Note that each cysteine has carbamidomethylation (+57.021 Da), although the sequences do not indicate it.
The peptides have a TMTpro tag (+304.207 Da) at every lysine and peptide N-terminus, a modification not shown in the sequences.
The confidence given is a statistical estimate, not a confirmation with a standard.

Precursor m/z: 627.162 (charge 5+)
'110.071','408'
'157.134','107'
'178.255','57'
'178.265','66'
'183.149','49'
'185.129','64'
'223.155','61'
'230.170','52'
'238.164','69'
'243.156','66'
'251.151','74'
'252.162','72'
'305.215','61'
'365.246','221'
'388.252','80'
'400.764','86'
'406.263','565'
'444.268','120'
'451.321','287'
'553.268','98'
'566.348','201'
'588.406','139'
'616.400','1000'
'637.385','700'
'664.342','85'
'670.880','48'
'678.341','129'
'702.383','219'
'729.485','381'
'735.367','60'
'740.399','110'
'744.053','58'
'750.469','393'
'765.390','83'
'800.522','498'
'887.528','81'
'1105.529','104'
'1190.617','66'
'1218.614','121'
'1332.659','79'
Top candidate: TPILAINPIDRPGEPENLHIADK [secure]
Mods: only the fixed ones | Chemical formula: C128[13C]14H233N33[15N]4O41 | Theoretical neutral mass: 3130.7636 Da | Share of listed intensity explained: 76% | Bonds covered: 12 of 22 | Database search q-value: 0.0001 | Stretches of unproven order: P2-I3, P8-E14, P15-L18
Matched peaks: 110.071 immonium H | 157.134 internal LA-CO | 185.129 internal LA | 223.155 internal LH-CO | 251.151 internal LH | 305.215 intact tag | 406.263 b1 | 444.268 y5^2+ | 451.321 y1 | 566.348 y2 | 588.406 a3 | 616.400 b3 | 637.385 y3 | 670.880 y9^2+ | 702.383 y16^3+ | 729.485 b4 | 740.399 y17^3+ | 750.469 y4 | 800.522 b5 | 887.528 y5

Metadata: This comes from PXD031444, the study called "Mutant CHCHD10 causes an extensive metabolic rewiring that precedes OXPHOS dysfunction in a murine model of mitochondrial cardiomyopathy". Sampled organism(s): Mus musculus. The sample: material: heart. Digested with trypsin. Acquired on Orbitrap Fusion Lumos with HCD.